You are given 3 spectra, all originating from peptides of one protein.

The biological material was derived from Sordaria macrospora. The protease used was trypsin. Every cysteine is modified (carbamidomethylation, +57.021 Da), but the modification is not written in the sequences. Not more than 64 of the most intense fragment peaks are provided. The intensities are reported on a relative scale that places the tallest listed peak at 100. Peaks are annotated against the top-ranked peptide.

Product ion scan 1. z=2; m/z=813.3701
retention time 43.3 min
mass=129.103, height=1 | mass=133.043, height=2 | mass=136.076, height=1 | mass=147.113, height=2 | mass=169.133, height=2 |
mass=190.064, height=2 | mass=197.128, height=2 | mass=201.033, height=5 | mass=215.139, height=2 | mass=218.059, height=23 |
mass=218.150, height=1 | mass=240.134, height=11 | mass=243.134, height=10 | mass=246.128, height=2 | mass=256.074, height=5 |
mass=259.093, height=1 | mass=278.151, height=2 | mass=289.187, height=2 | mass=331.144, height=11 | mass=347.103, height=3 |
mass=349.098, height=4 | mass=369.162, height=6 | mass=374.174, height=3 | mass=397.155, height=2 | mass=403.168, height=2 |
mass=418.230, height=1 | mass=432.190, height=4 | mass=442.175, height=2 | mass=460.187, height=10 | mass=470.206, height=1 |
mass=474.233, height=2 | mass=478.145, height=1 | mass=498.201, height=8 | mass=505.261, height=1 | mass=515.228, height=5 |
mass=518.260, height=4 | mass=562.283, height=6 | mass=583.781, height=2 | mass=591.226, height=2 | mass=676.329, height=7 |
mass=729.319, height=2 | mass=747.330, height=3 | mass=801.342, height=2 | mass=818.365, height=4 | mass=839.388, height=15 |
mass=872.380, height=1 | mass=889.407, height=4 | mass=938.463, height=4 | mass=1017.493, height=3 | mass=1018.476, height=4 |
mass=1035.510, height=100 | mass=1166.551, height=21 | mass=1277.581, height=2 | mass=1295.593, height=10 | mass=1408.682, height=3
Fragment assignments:
129.10	y1-H2O+
133.04	imm(C(cam))
136.08	imm(Y)
147.11	y1+
169.13	int PV-CO
190.06	a2+
197.13	int PV
215.14	int LE-CO
218.06	b2+
218.15	y2+
243.13	int LE
289.19	y3+
331.14	b3+
374.17	int LEM
403.17	int CLE
418.23	y4+
432.19	a4+
442.18	b4-H2O+
460.19	b4+
474.23	int PVYN
505.26	y5+
518.26	y10++
562.28	y6+
583.78	y11++
591.23	b5+
676.33	y7+
839.39	y8+
938.46	y9+
1017.49	y10-H2O+
1018.48	y10-NH3+
1035.51	y10+
1166.55	y11+
1277.58	y12-H2O+
1295.59	y12+
1408.68	y13+
Sequence: GCLEMPVYNGSEAAK
Chance of being right: 0.99

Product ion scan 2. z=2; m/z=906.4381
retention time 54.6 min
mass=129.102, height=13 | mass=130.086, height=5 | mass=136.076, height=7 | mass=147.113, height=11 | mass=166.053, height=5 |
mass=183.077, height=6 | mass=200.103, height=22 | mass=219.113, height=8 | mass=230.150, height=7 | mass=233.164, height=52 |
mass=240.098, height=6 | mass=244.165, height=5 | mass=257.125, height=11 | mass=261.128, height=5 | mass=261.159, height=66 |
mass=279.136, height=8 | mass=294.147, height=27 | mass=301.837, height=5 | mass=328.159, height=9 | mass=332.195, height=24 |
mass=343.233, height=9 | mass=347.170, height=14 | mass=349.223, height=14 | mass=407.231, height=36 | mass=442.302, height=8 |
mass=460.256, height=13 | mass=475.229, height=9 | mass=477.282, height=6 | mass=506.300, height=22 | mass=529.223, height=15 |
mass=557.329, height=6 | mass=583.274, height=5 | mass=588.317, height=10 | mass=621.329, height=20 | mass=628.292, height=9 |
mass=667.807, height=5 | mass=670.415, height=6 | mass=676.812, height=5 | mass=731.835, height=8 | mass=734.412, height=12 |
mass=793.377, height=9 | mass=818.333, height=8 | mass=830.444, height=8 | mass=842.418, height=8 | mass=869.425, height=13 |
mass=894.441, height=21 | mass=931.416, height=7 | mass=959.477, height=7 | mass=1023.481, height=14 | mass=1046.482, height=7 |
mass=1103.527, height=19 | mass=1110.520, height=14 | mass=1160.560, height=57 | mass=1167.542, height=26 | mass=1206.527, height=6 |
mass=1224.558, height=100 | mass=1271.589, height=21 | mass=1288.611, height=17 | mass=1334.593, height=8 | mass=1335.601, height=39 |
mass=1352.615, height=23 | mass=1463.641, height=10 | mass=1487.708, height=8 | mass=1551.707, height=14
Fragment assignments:
129.10	y1-H2O+
130.09	y1-NH3+
147.11	y1+
200.10	int AQ
219.11	int FA
230.15	y2-CH4SO+
233.16	a2+
257.13	int QQ
261.13	int LM(+15.99)
261.16	b2+
294.15	y2+
328.16	int AQQ
332.20	b3+
343.23	y3-CH4SO+
347.17	int FAQ
407.23	y3+
442.30	y4-CH4SO+
460.26	b4+
475.23	int FAQQ
506.30	y4+
557.33	y5-CH4SO+
588.32	b5+
621.33	y5+
667.81	y12-H2O++
670.42	y6-CH4SO+
676.81	y12++
731.84	y13-H2O++
734.41	y6+
830.44	y7-CH4SO+
894.44	y7+
1023.48	y8+
1110.52	y9+
1160.56	y11-CH4SO+
1167.54	y10+
1224.56	y11+
1288.61	y12-CH4SO+
1334.59	y12-H2O+
1335.60	y12-NH3+
1352.62	y12+
1463.64	y13-NH3+
1487.71	y14-CH4SO+
1551.71	y14+
Sequence: IFAQQGGSECLDVLM(+15.99)K
Chance of being right: 0.99

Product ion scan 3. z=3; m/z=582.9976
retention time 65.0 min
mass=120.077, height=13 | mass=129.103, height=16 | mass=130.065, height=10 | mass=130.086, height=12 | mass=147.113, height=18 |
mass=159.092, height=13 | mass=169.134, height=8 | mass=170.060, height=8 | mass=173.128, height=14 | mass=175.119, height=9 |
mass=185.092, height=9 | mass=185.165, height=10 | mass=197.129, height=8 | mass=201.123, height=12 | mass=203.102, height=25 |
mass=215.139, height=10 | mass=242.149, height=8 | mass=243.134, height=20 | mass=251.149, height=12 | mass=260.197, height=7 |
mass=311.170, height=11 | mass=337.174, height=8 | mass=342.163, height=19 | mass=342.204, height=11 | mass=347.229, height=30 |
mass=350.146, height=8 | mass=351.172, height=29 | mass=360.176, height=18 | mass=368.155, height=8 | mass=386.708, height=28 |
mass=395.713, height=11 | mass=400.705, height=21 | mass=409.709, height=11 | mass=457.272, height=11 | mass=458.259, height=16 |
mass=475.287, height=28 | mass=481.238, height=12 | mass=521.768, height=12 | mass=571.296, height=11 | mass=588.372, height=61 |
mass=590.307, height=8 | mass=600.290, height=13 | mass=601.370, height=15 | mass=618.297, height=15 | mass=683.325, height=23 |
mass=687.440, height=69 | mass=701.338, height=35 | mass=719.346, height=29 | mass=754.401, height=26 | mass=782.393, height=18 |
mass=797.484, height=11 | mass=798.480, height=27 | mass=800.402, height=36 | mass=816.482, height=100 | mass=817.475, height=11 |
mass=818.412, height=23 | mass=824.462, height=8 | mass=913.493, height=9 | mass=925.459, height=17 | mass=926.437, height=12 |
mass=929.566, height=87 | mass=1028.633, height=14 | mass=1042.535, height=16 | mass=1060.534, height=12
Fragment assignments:
129.10	y1-H2O+
130.09	y1-NH3+
147.11	y1+
173.13	int TV-CO
201.12	int TV
203.10	a2+
215.14	int IE-CO
242.15	int LQ
243.13	int IE
251.15	int HL
260.20	y2+
342.20	int VIE
347.23	y3+
350.15	b3-H2O+
351.17	b6-H2O++
360.18	b6++
368.16	b3+
400.71	b7-H2O++
409.71	b7++
457.27	y4-H2O+
458.26	y4-NH3+
475.29	y4+
481.24	b4+
521.77	b9-H2O++
571.30	b10-H2O++
588.37	y5+
590.31	a5+
600.29	b5-H2O+
618.30	b5+
687.44	y6+
701.34	b6-H2O+
719.35	b6+
798.48	y7-H2O+
800.40	b7-H2O+
816.48	y7+
818.41	b7+
913.49	b8-H2O+
929.57	y8+
1028.63	y9+
1042.54	b9-H2O+
1060.53	b9+
Sequence: ETHLHTVIEVLQSIK
Chance of being right: 0.99

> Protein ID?
Actin-related protein 2/3 complex subunit 5 (SMACR_09493, A0A8S8Z9M2).

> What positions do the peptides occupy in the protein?
GCLEMPVYNGSEAAK (190-204), ETHLHTVIEVLQSIK (205-219), IFAQQGGSECLDVLMK (230-245).

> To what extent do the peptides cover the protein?
46 of 329 residues, which is 14%.